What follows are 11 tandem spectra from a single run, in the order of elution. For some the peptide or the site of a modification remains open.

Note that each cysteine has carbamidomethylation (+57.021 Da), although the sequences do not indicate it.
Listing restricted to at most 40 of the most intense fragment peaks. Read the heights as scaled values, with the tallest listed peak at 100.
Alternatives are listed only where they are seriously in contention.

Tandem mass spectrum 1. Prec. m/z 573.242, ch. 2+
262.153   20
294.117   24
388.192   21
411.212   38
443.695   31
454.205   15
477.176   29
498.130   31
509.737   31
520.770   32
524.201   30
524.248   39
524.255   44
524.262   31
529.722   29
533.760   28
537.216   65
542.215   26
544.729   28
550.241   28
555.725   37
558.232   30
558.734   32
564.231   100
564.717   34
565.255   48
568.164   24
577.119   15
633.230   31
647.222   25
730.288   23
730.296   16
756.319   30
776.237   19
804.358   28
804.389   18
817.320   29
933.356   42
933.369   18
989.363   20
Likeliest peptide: GRDSPYQS[Phospho]R
Confidence in the match: toss-up
Competing matches: GRDSPY[Phospho]QSR - toss-up
Source protein: Serine/arginine-rich splicing factor 9 (SRSF9, Q13242) | Species: Homo sapiens | Observed mass: 1144.469 Da
Identified fragments for the leading candidate:
633.23,y4
730.30,y5
817.32,y6
544.73,y8(2+)
804.36,b7
477.18,b8-18(2+)
524.26,parent-98(2+)
564.23,parent-18(2+)
564.72,parent-17(2+)

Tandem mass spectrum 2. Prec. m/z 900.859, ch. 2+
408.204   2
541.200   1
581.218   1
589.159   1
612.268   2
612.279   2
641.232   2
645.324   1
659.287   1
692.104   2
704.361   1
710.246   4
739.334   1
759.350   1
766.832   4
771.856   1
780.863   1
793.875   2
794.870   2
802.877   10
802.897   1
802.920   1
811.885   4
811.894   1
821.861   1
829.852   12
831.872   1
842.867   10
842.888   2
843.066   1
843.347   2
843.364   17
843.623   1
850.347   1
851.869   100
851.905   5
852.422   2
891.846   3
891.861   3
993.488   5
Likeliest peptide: TS[Phospho]RDTS[Phospho]PSSGSAVSSSK
Confidence in the match: toss-up
Competing matches: T[Phospho]SRDTS[Phospho]PSSGSAVSSSK - long shot; TSRDT[Phospho]S[Phospho]PSSGSAVSSSK - long shot
Observed mass: 1799.703 Da
Identified fragments for the leading candidate:
408.20,y4
993.49,y11
766.83,y15(2+)
850.35,y16(2+)
641.23,b5
704.36,y8-18
710.25,b6-98
851.87,parent-98(2+)
891.85,parent-18(2+)

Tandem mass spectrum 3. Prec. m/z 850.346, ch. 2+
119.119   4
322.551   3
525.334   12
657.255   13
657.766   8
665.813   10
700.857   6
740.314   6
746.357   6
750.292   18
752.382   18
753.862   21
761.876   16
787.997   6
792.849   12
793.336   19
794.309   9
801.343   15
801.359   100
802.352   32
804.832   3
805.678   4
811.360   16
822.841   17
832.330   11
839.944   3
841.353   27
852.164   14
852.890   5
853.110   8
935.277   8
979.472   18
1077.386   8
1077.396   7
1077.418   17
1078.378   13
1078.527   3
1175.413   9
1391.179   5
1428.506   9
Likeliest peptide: LSGEHSES[Phospho]ST[Phospho]PRPR
Confidence in the match: long shot
Competing matches: LSGEHSESS[Phospho]T[Phospho]PRPR - long shot; LSGEHSES[Phospho]S[Phospho]TPRPR - long shot; LSGEHS[Phospho]ESST[Phospho]PRPR - long shot
Source protein: Pogo transposable element with ZNF domain (POGZ, Q7Z3K3) | Species: Homo sapiens | Observed mass: 1698.677 Da
Identified fragments for the leading candidate:
525.33,y4
657.26,y10(2+)
750.29,y12(2+)
740.31,b7
1428.51,b12
1077.39,b10-98
801.36,parent-98(2+)
841.35,parent-18(2+)

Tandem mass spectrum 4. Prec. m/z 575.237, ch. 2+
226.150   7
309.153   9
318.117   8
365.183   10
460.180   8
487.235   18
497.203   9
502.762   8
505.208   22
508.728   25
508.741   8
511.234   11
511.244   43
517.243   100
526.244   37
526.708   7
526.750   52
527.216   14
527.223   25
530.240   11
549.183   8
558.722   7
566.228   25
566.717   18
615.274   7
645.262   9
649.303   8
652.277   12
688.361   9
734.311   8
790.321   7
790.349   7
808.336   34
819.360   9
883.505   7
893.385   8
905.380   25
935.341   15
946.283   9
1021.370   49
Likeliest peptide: KSECFSS[Phospho]PK
Confidence in the match: likely
Competing matches: KSECFS[Phospho]SPK - long shot
Source protein: ORC ubiquitin ligase 1 (OBI1, Q5W0B1) | Species: Homo sapiens | Observed mass: 1148.459 Da
Identified fragments for the leading candidate:
645.26,y5
1021.37,y8
505.21,b4
652.28,b5
808.34,b7-98
905.38,b8-98
526.24,parent-98(2+)
566.23,parent-18(2+)
566.72,parent-17(2+)

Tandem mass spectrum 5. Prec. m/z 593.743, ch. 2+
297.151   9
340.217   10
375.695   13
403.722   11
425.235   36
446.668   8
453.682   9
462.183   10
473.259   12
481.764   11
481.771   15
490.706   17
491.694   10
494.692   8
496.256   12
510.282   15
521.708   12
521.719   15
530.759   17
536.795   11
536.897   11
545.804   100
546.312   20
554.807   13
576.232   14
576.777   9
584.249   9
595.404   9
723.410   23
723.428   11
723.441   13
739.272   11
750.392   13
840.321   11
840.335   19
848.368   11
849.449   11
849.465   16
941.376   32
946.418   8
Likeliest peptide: GSTTTY[Phospho]SSFR
Confidence in the match: very likely
Formula: C47H72N13O21P | Monoisotopic mass: 1185.4703 Da | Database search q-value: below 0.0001 | Source protein: Transcription factor TFIIIB component B'' homolog (BDP1, A6H8Y1) | Species: Homo sapiens | Observed mass: 1185.471 Da
Identified fragments:
496.26,y4
840.34,y6
941.38,y7
521.72,y8(2+)
462.18,y7-18(2+)

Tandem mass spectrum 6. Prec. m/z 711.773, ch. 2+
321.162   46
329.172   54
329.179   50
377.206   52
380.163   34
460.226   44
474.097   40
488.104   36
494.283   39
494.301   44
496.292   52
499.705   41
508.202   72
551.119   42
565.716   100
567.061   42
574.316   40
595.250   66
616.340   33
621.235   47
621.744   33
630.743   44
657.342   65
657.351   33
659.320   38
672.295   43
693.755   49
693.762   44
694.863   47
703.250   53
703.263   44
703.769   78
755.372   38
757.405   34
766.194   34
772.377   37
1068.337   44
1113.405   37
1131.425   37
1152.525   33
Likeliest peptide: YEDY[Phospho]DYRYR
Confidence in the match: near certain
Formula: C61H80N15O23P | Monoisotopic mass: 1421.5289 Da | Source protein: Transformer-2 protein homolog alpha (TRA2A, Q13595) | Species: Homo sapiens | Observed mass: 1421.531 Da
Identified fragments:
494.28,y3
657.35,y4
329.18,y4(2+)
772.38,y5
508.20,y6(2+)
565.72,y7(2+)
766.19,b5
1113.41,y7-17
621.24,y8-18(2+)
1068.34,b7-17
703.26,parent-17(2+)
488.10,internal-EDY[Phospho]

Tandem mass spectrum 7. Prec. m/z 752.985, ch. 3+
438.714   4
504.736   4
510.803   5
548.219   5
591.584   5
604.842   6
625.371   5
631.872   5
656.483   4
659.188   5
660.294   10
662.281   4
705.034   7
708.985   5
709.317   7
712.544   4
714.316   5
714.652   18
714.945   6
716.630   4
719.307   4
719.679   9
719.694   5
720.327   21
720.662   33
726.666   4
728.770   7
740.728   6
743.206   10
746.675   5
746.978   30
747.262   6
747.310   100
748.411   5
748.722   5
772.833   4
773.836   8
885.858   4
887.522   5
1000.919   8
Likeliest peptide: QQTEKPES[Phospho]EDEWERTER
Confidence in the match: likely
Competing matches: QQTEKPESEDEWERT[Phospho]ER - long shot
Source protein: Pre-mRNA-splicing factor ATP-dependent RNA helicase DHX16 (DHX16, O60231) | Species: Homo sapiens | Observed mass: 2255.933 Da
Identified fragments for the leading candidate:
438.71,y6(2+)
885.86,y13(2+)
1000.92,y15(2+)
772.83,y12-98(2+)
720.33,parent-98(3+)
746.98,parent-18(3+)
747.31,parent-17(3+)
720.66,parent-98(3+) iso1

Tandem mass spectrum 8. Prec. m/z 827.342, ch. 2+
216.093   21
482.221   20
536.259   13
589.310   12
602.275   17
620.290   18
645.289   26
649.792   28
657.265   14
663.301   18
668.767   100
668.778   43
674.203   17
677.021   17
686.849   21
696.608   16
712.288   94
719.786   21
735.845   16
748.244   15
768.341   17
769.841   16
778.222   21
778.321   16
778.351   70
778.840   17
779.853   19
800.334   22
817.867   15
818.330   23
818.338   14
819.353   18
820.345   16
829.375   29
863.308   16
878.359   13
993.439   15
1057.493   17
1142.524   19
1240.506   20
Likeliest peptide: TESPPS[Phospho]PSSDVEDAR
Confidence in the match: toss-up
Competing matches: TESPPSPSS[Phospho]DVEDAR - long shot; TESPPSPS[Phospho]SDVEDAR - long shot
Observed mass: 1652.669 Da
Identified fragments for the leading candidate:
668.78,y12(2+)
712.29,y13(2+)
863.31,b8
663.30,y13-98(2+)
778.35,parent-98(2+)
818.33,parent-18(2+)

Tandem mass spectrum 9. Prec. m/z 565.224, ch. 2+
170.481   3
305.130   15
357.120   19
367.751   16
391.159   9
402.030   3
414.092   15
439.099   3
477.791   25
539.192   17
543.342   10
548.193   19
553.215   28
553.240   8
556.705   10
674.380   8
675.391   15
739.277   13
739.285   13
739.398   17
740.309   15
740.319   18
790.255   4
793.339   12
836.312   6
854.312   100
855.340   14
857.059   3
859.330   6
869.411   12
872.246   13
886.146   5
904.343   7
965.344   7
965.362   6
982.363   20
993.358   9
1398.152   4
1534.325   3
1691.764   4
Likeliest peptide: FQDWY[Phospho]YK
Confidence in the match: toss-up
Competing matches: FQDWYY[Phospho]K - toss-up
Source protein: Zinc finger MYM-type protein 2 (ZMYM2, Q9UBW7) | Species: Homo sapiens | Observed mass: 1128.433 Da
Identified fragments for the leading candidate:
553.22,y3
739.29,y4
854.31,y5
982.36,y6
391.16,b3
836.31,y5-18
965.34,y6-17
556.71,parent-17(2+)

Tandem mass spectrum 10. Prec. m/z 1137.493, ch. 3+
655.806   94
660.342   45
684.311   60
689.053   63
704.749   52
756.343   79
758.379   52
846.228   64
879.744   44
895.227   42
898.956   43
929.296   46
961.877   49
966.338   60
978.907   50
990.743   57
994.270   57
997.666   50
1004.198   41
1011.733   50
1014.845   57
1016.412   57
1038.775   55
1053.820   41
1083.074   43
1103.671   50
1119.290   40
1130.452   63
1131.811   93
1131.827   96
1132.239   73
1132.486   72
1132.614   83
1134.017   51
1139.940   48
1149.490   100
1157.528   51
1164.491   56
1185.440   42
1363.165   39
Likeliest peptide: NNVGERDDDVPADMVAEESGPGAQNSPY[Phospho]QLR
Confidence in the match: toss-up
Competing matches: NNVGERDDDVPADMVAEESGPGAQNS[Phospho]PYQLR - long shot
Observed mass: 3409.457 Da
Identified fragments for the leading candidate:
756.34,y5
655.81,y11(2+)
684.31,y12(2+)
978.91,b18(2+)
1131.81,parent-17(3+)

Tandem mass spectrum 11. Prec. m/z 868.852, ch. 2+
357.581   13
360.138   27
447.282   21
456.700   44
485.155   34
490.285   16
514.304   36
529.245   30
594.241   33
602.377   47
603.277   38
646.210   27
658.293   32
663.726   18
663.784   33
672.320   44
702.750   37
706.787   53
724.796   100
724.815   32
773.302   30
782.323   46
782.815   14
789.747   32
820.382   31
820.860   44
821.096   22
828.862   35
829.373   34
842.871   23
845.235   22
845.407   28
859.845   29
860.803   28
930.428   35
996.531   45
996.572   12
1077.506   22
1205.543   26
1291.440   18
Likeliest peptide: [Acetyl]-MDDEEET[Phospho]YRLWK
Confidence in the match: toss-up
Competing matches: [Acetyl]-MDDEEETY[Phospho]RLWK - toss-up
Source protein: DNA-directed RNA polymerases I, II, and III subunit RPABC1 (POLR2E, P19388) | Species: Homo sapiens | Observed mass: 1735.689 Da
Identified fragments for the leading candidate:
602.38,y4
724.82,y10(2+)
782.32,y11(2+)
1291.44,b9
646.21,b9(2+)
702.75,b10(2+)
529.25,y7-18(2+)
658.29,y9-18(2+)
773.30,y11-18(2+)
859.85,parent-18(2+)

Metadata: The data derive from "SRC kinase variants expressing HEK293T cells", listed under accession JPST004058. Material from Homo sapiens was analysed. Experimental condition: strain: HEK293T; material: cell lysate; extract: TiO2 phosphopeptide enrichment. Proteolysis: trypsin.